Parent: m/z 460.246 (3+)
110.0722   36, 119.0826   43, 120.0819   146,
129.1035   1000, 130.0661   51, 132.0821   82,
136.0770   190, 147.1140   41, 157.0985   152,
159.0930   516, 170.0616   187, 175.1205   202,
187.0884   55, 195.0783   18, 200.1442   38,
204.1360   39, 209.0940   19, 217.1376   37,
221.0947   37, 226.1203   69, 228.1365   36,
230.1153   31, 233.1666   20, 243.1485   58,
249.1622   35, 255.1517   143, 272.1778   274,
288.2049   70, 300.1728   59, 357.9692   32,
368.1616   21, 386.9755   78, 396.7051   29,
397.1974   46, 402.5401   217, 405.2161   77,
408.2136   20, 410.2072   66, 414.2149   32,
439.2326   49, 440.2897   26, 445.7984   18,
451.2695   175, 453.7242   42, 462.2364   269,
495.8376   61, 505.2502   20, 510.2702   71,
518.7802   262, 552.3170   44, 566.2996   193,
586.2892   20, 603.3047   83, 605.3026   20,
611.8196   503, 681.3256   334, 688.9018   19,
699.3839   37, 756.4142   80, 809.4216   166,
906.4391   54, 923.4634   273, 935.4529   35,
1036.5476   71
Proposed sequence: GVWLNKDDYIR
Est. probability: 0.99
Formula: C63H95N17O18; Bond coverage: 9 of 10; Stretches of unproven order: G1-V2
Ion assignments: 129.10: a2, 136.08: immonium Y, 157.10: b2, 159.09: immonium W, 175.12: y1, 228.14: int(LN), 243.15: int(NK), 272.18: int(WL-CO), 288.20: y2, 300.17: int(WL), 396.71: y6-NH3^2, 405.22: y6^2, 408.21: y9^3, 414.21: int(WLN), 451.27: y3, 453.72: y7-NH3^2, 462.24: y7^2, 510.27: y8-NH3^2, 518.78: y8^2, 566.30: y4, 603.30: y9-NH3^2, 611.82: y9^2, 681.33: y5, 809.42: y6, 906.44: y7-NH3, 923.46: y7, 1036.55: y8

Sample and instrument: organism=Homo sapiens. For digestion, trypsin was used. The spectra were recorded with HCD fragmentation.